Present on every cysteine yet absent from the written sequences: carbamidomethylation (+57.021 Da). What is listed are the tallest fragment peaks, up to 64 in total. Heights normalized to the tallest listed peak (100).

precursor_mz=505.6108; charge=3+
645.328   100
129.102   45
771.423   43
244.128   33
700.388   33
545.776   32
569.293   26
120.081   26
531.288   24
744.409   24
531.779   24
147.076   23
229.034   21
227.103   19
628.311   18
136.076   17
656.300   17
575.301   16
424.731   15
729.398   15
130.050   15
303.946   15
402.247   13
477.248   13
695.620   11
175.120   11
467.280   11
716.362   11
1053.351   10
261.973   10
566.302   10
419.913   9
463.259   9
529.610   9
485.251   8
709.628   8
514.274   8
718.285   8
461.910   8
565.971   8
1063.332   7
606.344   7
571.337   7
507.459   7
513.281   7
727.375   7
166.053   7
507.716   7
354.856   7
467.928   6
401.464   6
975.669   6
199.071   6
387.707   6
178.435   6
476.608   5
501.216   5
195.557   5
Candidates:
1. KLLESEAVNENLR | secure
Formula: C64H111N19O23 | Theoretical neutral mass: 1513.8100 Da | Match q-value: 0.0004 | Source protein: Kinesin-like protein KIF21A (KIF21A, Q7Z4S6) | Precursor neutral mass: 1513.811 Da | Residues the ladder does not order: K1-S5, N11-L12
Fragment ions: 175.12 = y1, 402.25 = y3, 531.29 = y4, 645.33 = y5, 744.41 = y6, 571.34 = b5, 700.39 = b6, 771.42 = b7, 513.28 = y4-H2O, 628.31 = y5-NH3, 727.38 = y6-NH3, 467.28 = b4-NH3

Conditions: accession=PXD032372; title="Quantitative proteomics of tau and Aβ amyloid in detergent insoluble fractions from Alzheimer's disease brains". Species of origin: Homo sapiens. Enzymatic digestion was performed using Lys-N. Mass spectrometer: Orbitrap Eclipse. Fragmentation method: HCD.